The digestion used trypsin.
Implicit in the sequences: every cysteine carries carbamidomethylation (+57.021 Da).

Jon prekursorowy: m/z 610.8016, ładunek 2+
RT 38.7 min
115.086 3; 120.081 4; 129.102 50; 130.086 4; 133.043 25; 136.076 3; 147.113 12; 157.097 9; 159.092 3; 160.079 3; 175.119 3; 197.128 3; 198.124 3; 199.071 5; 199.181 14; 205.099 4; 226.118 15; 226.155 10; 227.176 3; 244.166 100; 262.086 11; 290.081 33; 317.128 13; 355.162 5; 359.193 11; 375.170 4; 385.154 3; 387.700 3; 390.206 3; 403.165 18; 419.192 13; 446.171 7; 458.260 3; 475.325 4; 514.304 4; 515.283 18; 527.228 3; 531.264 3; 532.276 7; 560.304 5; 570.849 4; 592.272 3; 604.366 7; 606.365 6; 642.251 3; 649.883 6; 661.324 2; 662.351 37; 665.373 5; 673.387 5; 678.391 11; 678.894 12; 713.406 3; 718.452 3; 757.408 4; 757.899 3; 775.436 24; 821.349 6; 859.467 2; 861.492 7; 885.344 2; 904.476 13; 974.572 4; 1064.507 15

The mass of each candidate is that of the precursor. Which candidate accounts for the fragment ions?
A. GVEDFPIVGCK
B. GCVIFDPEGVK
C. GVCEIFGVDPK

C, which is GVCEIFGVDPK. Matching b and y ions: 3 for A, 3 for B and 12 for C.

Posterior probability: 0.99
Fragment annotation:
* 120.081 = immonium F
* 129.102 = a2
* 130.086 = y1-NH3
* 133.043 = immonium C(cam)
* 147.113 = y1
* 157.097 = b2
* 205.099 = int(FG)
* 226.155 = y2-H2O
* 244.166 = y2
* 262.086 = int(CE-CO)
* 290.081 = int(CE)
* 317.128 = b3
* 359.193 = y3
* 385.154 = int(CEI-H2O)
* 403.165 = int(CEI)
* 419.192 = int(FGVD)
* 446.171 = b4
* 458.260 = y4
* 515.283 = y5
* 662.351 = y6
* 775.436 = y7
* 904.476 = y8
* 1064.507 = y9